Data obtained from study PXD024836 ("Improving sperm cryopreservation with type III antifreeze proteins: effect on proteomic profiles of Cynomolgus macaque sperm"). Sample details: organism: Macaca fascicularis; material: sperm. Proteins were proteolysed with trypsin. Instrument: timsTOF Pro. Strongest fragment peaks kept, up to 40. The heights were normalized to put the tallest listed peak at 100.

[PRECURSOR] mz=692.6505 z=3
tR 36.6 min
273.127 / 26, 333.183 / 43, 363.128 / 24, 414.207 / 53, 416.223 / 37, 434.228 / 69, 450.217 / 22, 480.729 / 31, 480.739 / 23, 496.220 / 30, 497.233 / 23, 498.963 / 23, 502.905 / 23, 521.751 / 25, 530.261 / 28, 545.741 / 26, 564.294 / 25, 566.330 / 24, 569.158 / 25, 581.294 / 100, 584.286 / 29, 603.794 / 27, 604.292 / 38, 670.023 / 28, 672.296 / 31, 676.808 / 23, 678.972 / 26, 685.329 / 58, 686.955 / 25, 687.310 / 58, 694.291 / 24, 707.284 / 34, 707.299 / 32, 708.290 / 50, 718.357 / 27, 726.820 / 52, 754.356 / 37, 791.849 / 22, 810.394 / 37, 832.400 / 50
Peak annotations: nothing assigned
Best match: unassigned